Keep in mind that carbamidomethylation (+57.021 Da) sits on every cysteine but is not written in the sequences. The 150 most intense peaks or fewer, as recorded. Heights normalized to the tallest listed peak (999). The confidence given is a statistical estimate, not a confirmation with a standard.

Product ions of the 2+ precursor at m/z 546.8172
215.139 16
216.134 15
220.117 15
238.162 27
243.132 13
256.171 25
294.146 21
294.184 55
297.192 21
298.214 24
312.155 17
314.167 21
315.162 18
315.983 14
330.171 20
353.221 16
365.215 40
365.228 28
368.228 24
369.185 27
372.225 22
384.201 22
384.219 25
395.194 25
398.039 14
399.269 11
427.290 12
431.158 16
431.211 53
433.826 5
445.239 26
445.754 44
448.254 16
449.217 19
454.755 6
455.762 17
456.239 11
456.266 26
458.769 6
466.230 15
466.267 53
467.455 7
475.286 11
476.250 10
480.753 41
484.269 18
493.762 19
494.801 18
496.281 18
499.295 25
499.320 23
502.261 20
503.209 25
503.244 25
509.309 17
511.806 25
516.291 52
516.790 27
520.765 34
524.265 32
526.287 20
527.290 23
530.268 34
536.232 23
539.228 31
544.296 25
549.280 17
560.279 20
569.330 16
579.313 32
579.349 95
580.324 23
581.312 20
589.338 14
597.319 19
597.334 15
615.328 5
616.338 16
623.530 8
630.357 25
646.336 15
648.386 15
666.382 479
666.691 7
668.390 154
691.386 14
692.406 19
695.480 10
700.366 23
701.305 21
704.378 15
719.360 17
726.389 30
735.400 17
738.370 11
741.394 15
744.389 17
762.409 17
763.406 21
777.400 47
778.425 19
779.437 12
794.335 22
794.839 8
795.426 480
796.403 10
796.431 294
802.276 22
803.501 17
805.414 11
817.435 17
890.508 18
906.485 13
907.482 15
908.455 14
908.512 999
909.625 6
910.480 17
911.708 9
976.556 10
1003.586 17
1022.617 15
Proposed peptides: {"AILESLTAFK": "99%"}
Molecular formula: C51H85N11O15 | Calculated monoisotopic mass: 1091.6227 Da | Mass error: -2.6 ppm | Explained intensity: 57% | Bonds covered: 7 of 9 | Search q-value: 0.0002 | Source protein: Delta-aminolevulinic acid dehydratase (CCNA_01409, A0A0H3C809) | Residues: 304-313 | Protein's organism: Caulobacter vibrioides | Residues whose order the peaks leave open: A1-I2, F9-K10
Assignments: {"215.139": "int LT", "294.184": "y2", "298.214": "b3", "365.215": "y3", "431.211": "int ESLT", "445.754": "y8-18^2", "448.254": "y4-18", "454.755": "y8^2", "466.267": "y4", "496.281": "b5-18", "579.349": "y5", "666.382": "y6", "777.400": "y7-18", "795.426": "y7", "796.431": "y7 isotope", "890.508": "y8-18", "908.512": "y8", "1003.586": "y9-18"}

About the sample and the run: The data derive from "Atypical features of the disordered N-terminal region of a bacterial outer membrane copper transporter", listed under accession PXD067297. The sample is from Caulobacter vibrioides NA1000. Protease used: trypsin. Acquisition instrument: timsTOF Pro.